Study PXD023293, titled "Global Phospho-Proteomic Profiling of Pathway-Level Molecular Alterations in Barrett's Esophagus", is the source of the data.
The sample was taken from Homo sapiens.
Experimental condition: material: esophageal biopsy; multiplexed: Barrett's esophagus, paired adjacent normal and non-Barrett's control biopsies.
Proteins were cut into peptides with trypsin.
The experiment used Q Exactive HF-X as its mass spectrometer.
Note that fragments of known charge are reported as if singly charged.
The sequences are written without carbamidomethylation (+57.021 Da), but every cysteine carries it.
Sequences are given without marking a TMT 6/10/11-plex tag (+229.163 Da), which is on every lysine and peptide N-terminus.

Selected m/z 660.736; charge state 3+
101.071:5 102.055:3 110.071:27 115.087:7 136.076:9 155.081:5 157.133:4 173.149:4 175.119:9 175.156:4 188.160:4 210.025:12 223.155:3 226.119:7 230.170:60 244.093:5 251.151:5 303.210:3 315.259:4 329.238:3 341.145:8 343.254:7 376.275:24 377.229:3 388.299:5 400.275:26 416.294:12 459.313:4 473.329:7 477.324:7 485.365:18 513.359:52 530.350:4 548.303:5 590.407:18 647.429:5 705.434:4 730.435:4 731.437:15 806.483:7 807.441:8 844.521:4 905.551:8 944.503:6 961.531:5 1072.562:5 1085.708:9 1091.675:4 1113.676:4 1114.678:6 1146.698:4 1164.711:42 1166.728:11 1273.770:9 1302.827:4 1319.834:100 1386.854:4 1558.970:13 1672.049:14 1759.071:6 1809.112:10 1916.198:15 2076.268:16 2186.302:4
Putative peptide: LKITGNMGLAM(ox)K [85%]; alternatively something unlisted [15%]
Calculated monoisotopic mass: 1979.1880 Da
Protein's organism: Homo sapiens
Precursor neutral mass: 1979.186 Da
Annotation:
101.071 5 ?
102.055 3 ?
110.071 27 ?
115.087 7 ?
136.076 9 ?
155.081 5 ?
157.133 4 ?
173.149 4 ?
175.119 9 ?
175.156 4 ?
188.160 4 ?
210.025 12 ?
223.155 3 ?
226.119 7 ?
230.170 60 whole tag
244.093 5 ?
251.151 5 ?
303.210 3 ?
315.259 4 a1+
329.238 3 ?
341.145 8 ?
343.254 7 b1+
376.275 24 y1+
377.229 3 ?
388.299 5 ?
400.275 26 ?
416.294 12 ?
459.313 4 y2-CH4SO+
473.329 7 ?
477.324 7 ?
485.365 18 ?
513.359 52 ?
530.350 4 y3-CH4SO+
548.303 5 ?
590.407 18 ?
647.429 5 ?
705.434 4 ?
730.435 4 ?
731.437 15 ?
806.483 7 ?
807.441 8 ?
844.521 4 ?
905.551 8 ?
944.503 6 ?
961.531 5 ?
1072.562 5 ?
1085.708 9 b6+
1091.675 4 ?
1113.676 4 ?
1114.678 6 ?
1146.698 4 ?
1164.711 42 ?
1166.728 11 ?
1273.770 9 b8+
1302.827 4 ?
1319.834 100 ?
1386.854 4 b9+
1558.970 13 ?
1672.049 14 ?
1759.071 6 ?
1809.112 10 ?
1916.198 15 ?
2076.268 16 ?
2186.302 4 ?